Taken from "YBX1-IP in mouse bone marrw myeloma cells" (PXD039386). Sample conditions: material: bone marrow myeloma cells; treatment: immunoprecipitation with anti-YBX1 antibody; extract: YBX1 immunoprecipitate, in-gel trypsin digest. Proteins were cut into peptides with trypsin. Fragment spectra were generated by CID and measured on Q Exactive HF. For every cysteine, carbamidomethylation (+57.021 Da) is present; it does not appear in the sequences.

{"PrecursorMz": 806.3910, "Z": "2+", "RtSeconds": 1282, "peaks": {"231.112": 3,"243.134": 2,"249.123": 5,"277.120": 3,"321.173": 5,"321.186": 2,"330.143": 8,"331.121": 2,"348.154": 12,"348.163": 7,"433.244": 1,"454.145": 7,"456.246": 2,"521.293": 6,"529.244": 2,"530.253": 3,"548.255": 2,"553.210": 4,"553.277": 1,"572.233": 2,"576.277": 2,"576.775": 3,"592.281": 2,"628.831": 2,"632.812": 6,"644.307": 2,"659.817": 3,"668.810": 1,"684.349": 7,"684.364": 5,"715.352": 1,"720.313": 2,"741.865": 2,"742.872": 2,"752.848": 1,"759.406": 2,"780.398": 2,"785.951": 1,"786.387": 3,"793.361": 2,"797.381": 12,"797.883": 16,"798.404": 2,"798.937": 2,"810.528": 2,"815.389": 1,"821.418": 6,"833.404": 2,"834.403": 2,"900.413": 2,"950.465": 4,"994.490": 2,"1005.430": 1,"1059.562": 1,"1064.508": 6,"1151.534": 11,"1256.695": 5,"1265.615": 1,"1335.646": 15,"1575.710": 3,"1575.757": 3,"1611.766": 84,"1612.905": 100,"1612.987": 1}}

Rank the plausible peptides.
{"EFALSNEHYSLSSK": "almost certain, 99%"}

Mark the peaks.
- precursor, 1611.766
- precursor-NH3++, 797.883
- y12, 1335.646
- precursor-H2O++, 797.381
- b3, 348.154
- y10, 1151.534
- b3-H2O, 330.143
- y6, 684.349
- y9, 1064.508
- y11++, 632.812
- y7, 821.418
- y5, 521.293
- a2, 249.123
- y3, 321.173
- y8, 950.465
- b5-H2O, 530.253
- y10++ M+1, 576.775
- b2, 277.120
- y12-NH3++, 659.817
- y10++, 576.277
- y13++, 741.865
- b6-H2O, 644.307

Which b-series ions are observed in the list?
b2 and b3.

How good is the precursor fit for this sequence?
The mass error is +6.1 ppm, as the calculated m/z is 806.3861.